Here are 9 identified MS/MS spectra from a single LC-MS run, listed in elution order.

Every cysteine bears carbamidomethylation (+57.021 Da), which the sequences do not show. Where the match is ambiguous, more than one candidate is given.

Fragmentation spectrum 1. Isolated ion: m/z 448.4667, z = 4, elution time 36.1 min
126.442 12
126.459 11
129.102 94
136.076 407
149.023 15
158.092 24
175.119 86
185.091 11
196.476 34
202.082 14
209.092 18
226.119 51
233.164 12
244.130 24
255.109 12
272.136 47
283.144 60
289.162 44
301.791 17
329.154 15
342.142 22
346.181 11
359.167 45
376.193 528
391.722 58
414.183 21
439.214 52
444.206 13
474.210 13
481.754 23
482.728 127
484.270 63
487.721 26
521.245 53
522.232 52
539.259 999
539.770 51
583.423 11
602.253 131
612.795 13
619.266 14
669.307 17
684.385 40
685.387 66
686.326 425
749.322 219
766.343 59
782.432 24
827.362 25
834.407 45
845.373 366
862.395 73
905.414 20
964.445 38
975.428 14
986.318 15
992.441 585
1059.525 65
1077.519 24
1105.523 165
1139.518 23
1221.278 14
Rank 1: DKGTDRGDFIFYSNR
Confidence in the match: 98%
Cleavages seen: 8 of 14 | Order not fixed by the main ion series: D1-K2, G3-D8
Peak identities:
imm. Y: 136.076
y1-NH3: 158.092
y1: 175.119
internal SN: 202.082
b2-H2O: 226.119
b2: 244.130
y2-NH3: 272.136
b3-H2O: 283.144
y2: 289.162
internal DRG: 329.154
y3-NH3: 359.167
y3: 376.193
b8-H2O²⁺: 414.183
p-NH3⁴⁺: 444.206
b9-H2O²⁺: 487.721
y4-H2O: 521.245
y4-NH3: 522.232
y4: 539.259
y5-NH3: 669.307
y5: 686.326
b8-H2O: 827.362
b8: 845.373
a9: 964.445
b9-NH3: 975.428
b9: 992.441
b10: 1105.523

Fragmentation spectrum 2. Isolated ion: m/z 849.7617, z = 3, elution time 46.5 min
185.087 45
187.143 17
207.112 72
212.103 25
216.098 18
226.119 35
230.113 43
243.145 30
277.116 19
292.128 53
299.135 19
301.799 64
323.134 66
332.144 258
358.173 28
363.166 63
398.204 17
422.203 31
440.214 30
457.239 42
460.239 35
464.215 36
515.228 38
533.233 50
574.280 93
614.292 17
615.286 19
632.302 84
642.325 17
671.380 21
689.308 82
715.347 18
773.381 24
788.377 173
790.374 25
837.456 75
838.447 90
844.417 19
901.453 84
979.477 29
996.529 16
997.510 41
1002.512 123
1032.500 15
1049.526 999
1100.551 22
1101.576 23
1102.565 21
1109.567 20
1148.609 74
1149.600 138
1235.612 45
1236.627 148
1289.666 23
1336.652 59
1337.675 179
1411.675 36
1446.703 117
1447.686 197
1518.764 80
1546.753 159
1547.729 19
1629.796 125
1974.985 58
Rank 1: (pyro)-QLSQKRTGNSSFEVTLVDNKPSE
Confidence in the match: 90%
Cleavages seen: 10 of 22 | Order not fixed by the main ion series: Q1-Q4, K5-N9, S10-E13, P21-E23
Peak identities:
b2-H2O: 207.112
y3: 332.144
internal DNK: 358.173
b4-H2O: 422.203
b4: 440.214
internal VDNK: 457.239
y4: 460.239
y5: 574.280
y6: 689.308
b13-NH3²⁺: 715.347
b14²⁺: 773.381
y7: 788.377
y8: 901.453
b9-NH3: 979.477
b9: 996.529
y9: 1002.512
y10: 1101.576
y20-H2O²⁺: 1109.567
b13: 1446.703
y13-NH3: 1447.686
b15-NH3: 1629.796

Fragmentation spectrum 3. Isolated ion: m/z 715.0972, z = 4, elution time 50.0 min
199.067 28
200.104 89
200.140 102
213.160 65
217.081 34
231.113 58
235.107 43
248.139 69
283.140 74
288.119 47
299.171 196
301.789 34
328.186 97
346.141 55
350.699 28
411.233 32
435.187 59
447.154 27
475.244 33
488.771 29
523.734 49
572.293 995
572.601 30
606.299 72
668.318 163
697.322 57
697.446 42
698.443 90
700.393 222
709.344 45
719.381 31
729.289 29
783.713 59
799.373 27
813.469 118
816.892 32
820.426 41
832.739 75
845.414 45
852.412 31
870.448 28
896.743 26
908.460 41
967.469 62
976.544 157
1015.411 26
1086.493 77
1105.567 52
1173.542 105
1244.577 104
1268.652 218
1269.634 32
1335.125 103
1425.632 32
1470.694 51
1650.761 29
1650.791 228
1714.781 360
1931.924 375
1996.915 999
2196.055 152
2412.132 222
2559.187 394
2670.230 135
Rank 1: VAQFSEAKPGQPM(ox)SDYEYLKPWGGR
Confidence in the match: 99%
Cleavages seen: 13 of 24 | Order not fixed by the main ion series: V1-Q3, S5-E6, A7-K8, P9-Q11, P12-M13, S14-D15, W22-R25
Peak identities:
internal AQ: 200.104
internal AK: 200.140
internal SE: 217.081
internal FS: 235.107
internal PGQ: 283.140
internal SEA: 288.119
b3: 299.171
y6²⁺: 350.699
internal KPGQ: 411.233
internal FSEA: 435.187
internal PM(ox)SD: 447.154
y4: 475.244
y8²⁺: 488.771
y5: 572.293
y6: 700.393
y7: 813.469
y8: 976.544
y9: 1105.567
y10: 1268.652
y23-H2O²⁺: 1335.125
y12: 1470.694
y14-CH4SO: 1650.791
y14: 1714.781
y17: 1996.915
y19: 2196.055
y21: 2412.132
y22: 2559.187
y23-NH3: 2670.230

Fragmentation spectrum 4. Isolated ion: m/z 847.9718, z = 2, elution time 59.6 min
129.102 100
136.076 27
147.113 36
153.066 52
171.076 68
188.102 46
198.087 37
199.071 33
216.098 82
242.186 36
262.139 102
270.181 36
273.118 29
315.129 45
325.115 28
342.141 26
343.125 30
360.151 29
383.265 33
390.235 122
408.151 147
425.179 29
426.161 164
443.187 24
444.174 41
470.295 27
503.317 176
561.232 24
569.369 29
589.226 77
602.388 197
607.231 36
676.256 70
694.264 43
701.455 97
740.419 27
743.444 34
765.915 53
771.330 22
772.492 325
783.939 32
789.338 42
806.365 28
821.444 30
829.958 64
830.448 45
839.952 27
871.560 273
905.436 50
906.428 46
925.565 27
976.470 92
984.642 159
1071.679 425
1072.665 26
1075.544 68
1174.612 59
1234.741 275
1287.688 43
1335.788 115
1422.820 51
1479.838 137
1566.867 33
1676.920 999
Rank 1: QSGSTYSLVAVVLKDK
Confidence in the match: 99%
Cleavages seen: 15 of 15 | Order not fixed by the main ion series: none
Peak identities:
y1-H2O: 129.102
imm. Y: 136.076
y1: 147.113
a2: 188.102
b2-H2O: 198.087
b2-NH3: 199.071
b2: 216.098
internal LK: 242.186
y2: 262.139
internal VAV: 270.181
b3: 273.118
b4-H2O: 342.141
b4-NH3: 343.125
b4: 360.151
internal LVAV: 383.265
y3: 390.235
b5-H2O: 443.187
b5-NH3: 444.174
y4: 503.317
y5: 602.388
b6-NH3: 607.231
b7-NH3: 694.264
y6: 701.455
y14²⁺: 740.419
b15-H2O²⁺: 765.915
y7: 772.492
y15²⁺: 783.939
b8-H2O: 806.365
y8: 871.560
b9-H2O: 905.436
b9-NH3: 906.428
b10-H2O: 976.470
y9: 984.642
y10: 1071.679
b11-H2O: 1075.544
b12-H2O: 1174.612
y11: 1234.741
b13-H2O: 1287.688
y12: 1335.788
y13: 1422.820
y14: 1479.838
y15: 1566.867

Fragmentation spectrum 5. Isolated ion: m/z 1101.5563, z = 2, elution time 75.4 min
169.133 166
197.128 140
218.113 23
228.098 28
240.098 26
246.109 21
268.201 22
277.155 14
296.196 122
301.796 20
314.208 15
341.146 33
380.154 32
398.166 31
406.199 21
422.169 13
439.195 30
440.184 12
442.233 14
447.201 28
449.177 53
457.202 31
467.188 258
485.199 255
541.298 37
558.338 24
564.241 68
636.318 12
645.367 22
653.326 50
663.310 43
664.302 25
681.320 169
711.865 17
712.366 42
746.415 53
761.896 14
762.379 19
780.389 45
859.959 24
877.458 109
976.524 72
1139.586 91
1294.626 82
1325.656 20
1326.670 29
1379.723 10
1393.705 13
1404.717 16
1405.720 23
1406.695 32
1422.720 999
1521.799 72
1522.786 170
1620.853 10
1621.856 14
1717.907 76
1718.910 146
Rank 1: (pyro)-QQTGSPVVPWYVMTSGPTRK
Confidence in the match: 99%
Cleavages seen: 13 of 19 | Order not fixed by the main ion series: Q1-Q2, P9-W10, G16-K20
Peak identities:
internal PV-CO: 169.133
internal PV: 197.128
internal TGS-H2O: 228.098
b2: 240.098
internal TGS: 246.109
internal PVV: 296.196
b3: 341.146
b4-H2O: 380.154
b4: 398.166
internal PWY: 447.201
a5: 457.202
b5-H2O: 467.188
b5: 485.199
y5: 558.338
b6-H2O: 564.241
y6: 645.367
a7: 653.326
b7-H2O: 663.310
b7: 681.320
y12²⁺: 711.865
y7: 746.415
b8-H2O: 762.379
b8: 780.389
y9: 976.524
y10: 1139.586
b12: 1325.656
b12 M+1: 1326.670
y12-H2O: 1404.717
y12-H2O M+1: 1405.720
y12: 1422.720
y13: 1521.799
y14: 1620.853
y14 M+1: 1621.856
y15: 1717.907
y15 M+1: 1718.910

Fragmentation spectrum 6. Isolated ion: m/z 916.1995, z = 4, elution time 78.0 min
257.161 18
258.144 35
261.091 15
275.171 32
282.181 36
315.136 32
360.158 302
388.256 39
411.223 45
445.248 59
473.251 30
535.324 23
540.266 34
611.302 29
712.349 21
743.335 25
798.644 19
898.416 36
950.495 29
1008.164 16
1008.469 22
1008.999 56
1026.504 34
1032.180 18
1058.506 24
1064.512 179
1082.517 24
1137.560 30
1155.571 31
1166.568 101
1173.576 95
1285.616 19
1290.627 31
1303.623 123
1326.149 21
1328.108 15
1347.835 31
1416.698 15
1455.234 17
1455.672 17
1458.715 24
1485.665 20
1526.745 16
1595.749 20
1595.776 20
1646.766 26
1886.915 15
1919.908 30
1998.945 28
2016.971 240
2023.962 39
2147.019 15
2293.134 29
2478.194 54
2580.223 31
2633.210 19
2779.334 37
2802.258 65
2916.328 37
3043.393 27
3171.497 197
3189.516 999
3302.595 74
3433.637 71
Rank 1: VEMIPALEEATGEKFPPYDQLHTDETNAFLQK
Confidence in the match: 99%
Cleavages seen: 16 of 31 | Order not fixed by the main ion series: V1-E2, P5-E8, E9-T11, G12-K14, P17-Q20, T23-D24, T26-A28, Q31-K32
Peak identities:
y2-H2O: 257.161
y2-NH3: 258.144
internal EM: 261.091
y2: 275.171
internal IPA: 282.181
b3: 360.158
y3: 388.256
y7²⁺: 411.223
a4: 445.248
b4: 473.251
y4: 535.324
internal PALEE: 540.266
internal PALEEA: 611.302
y8: 950.495
y17²⁺: 1008.999
y18²⁺: 1082.517
y19-H2O²⁺: 1137.560
y10: 1166.568
y11-H2O: 1285.616
b23-NH3²⁺: 1290.627
y11: 1303.623
y12: 1416.698
y13-H2O: 1526.745
y16: 1919.908
y17-H2O: 1998.945
y17: 2016.971
y18-NH3: 2147.019
y21: 2478.194
b23-NH3: 2580.223
y23-NH3: 2633.210
y24: 2779.334
y28-H2O: 3171.497
y28: 3189.516
y29: 3302.595
y30: 3433.637

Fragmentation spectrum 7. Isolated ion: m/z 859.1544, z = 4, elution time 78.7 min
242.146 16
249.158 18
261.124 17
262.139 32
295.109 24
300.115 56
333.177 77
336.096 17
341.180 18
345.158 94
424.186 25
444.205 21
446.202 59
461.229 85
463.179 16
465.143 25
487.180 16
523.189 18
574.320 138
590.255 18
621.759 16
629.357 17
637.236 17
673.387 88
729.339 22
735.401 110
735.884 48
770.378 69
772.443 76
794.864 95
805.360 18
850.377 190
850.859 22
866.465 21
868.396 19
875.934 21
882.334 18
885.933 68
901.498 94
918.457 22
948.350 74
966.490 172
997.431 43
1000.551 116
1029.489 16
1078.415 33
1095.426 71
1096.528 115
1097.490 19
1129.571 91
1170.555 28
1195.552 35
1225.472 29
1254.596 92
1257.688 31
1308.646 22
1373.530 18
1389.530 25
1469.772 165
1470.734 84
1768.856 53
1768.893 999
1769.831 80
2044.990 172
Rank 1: NVMTGSYNNNFM(ox)IYPSDPDKEVEVVLQADK
Confidence in the match: 99%
Cleavages seen: 17 of 29 | Order not fixed by the main ion series: N1-M3, G5-S6, Y7-F11, P15-D17, P18-D19, K20-E21, D29-K30
Peak identities:
internal M(ox)I: 261.124
y2: 262.139
internal FM(ox): 295.109
internal PSD: 300.115
y3: 333.177
internal PDK: 341.180
b3: 345.158
internal M(ox)IY: 424.186
y4-NH3: 444.205
b4: 446.202
y4: 461.229
internal YPSD: 463.179
y5: 574.320
b6: 590.255
y11²⁺: 629.357
y6: 673.387
y13²⁺: 735.401
y7: 772.443
y16-H2O²⁺: 875.934
y8: 901.498
y17²⁺: 966.490
y9: 1000.551
b10-NH3: 1078.415
y19²⁺: 1096.528
b11-NH3: 1225.472
y11: 1257.688
b12: 1389.530
y13: 1469.772
y16: 1768.893

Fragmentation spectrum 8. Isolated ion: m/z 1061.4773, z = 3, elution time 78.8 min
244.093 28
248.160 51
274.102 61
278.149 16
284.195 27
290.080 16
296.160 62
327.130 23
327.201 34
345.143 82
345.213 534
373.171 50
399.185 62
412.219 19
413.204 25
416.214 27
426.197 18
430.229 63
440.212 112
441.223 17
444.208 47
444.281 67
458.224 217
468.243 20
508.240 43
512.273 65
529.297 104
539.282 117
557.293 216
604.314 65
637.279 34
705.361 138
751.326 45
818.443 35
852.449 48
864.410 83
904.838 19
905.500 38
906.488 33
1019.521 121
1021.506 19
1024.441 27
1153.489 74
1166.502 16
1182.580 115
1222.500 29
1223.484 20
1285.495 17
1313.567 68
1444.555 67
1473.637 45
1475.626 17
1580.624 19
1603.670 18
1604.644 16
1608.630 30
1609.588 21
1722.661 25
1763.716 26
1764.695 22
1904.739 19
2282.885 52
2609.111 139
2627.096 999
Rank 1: VTGDALPPTPDENLCECMYNSLTCVPTK
Confidence in the match: 90%
Cleavages seen: 12 of 27 | Order not fixed by the main ion series: V1-D4, P7-T9, P10-M18, N20-S21, T27-K28
Peak identities:
internal GDA: 244.093
y2: 248.160
internal TGD: 274.102
internal PPT-H2O: 278.149
internal PPT: 296.160
y3-H2O: 327.201
internal TGDA: 345.143
y3: 345.213
b4: 373.171
a5: 416.214
b5-H2O: 426.197
b5: 444.208
y4: 444.281
internal PPTPD: 508.240
a6: 529.297
b6-H2O: 539.282
b6: 557.293
y5: 604.314
internal PPTPDE: 637.279
y6: 705.361
y7: 818.443
b9: 852.449
y9: 1019.521
y10: 1182.580
y22²⁺: 1313.567
y22-NH3: 2609.111

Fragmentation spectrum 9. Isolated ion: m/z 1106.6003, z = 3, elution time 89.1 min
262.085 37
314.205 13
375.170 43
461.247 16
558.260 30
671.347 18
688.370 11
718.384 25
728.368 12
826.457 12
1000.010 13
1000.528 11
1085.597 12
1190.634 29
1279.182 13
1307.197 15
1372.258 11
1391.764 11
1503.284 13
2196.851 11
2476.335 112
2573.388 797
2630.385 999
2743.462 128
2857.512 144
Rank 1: SLIM(ox)NLGPPPLAVTWNRPQISANLPPVYSR
Confidence in the match: 90%
Cleavages seen: 8 of 29 | Order not fixed by the main ion series: S1-I3, P9-V13, T14-L24, P25-R30
Peak identities:
internal M(ox)N: 262.085
b3: 314.205
internal IM(ox)N: 375.170
b4: 461.247
b5-NH3: 558.260
b6-NH3: 671.347
b6: 688.370
y6: 718.384
b7-NH3: 728.368
y17²⁺: 1000.010
y24-NH3²⁺: 1307.197
y25²⁺: 1372.258
y22: 2476.335
y23: 2573.388
y24: 2630.385
y25: 2743.462
y26: 2857.512

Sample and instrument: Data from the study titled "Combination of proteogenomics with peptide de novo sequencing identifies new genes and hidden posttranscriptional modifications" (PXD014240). Species of origin: Sordaria macrospora. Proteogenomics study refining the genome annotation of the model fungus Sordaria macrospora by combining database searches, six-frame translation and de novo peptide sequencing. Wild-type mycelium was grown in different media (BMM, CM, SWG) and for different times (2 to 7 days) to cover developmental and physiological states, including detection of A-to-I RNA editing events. The sample: strain: R19027 (wild type); genotype: wild type; genome: PRJNA391581; material: mycelium; time: 7 days; medium: BMM liquid medium; method: trypsin digestion, pH 8. Enzyme used for proteolysis: trypsin.